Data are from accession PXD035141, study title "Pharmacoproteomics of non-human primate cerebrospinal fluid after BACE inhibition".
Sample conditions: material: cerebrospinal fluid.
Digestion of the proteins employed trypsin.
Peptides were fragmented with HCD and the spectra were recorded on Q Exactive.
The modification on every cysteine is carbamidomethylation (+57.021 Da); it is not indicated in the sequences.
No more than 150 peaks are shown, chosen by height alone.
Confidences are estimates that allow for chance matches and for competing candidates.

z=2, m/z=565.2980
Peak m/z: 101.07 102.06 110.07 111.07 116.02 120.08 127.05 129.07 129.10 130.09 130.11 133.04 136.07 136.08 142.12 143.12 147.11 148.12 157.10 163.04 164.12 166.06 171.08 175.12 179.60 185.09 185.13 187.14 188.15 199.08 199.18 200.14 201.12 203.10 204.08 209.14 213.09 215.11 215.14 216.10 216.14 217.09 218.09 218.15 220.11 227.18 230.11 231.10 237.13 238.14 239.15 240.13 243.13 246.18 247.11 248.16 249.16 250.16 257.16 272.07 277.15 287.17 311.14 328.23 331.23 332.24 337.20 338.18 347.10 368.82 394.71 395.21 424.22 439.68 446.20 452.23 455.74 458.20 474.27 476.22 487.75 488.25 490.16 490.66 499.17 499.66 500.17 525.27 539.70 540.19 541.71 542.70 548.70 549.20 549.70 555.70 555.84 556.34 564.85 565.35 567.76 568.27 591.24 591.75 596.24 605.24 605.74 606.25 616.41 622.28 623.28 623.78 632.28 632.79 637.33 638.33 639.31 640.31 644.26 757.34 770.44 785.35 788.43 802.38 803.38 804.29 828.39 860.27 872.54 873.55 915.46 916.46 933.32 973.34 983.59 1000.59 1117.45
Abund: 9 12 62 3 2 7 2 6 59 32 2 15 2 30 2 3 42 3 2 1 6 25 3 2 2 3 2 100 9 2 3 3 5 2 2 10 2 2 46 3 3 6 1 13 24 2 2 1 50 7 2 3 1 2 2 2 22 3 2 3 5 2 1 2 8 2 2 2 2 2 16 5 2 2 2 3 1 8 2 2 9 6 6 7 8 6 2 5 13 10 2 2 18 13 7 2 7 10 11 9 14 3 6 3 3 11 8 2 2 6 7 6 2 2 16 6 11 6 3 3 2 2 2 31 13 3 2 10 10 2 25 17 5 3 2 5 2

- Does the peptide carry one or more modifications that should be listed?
  No, there is none to report.

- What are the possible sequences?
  {"TLIYNTNYK": 0.99}

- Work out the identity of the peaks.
  y1	147.11
y3	424.22
y4	525.27
y5	639.31
y6	802.38
y7	915.46
b2	215.14
b3	328.23
y1-H2O	129.10
y1-NH3	130.09
y5-NH3	622.28
y6-NH3	785.35
a2	187.14
immonium Y	136.08
y1-H2O iso1	130.11
y1 iso1	148.12
a2 iso1	188.15
b2 iso1	216.14
y5 iso1	640.31
y6 iso1	803.38
y7 iso1	916.46

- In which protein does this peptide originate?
  Anti-quaternary epitope monoclonal antibody light chain (F1D893), residues 54 to 62; it is shared, with other genes numbering 2.

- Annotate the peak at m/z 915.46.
  It is y7 at m/z 915.46: the last 7 residues (IYNTNYK), charge 1+.

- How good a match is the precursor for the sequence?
  Computed m/z 565.2980, giving -0.1 ppm error.

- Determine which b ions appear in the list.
  b2 and b3.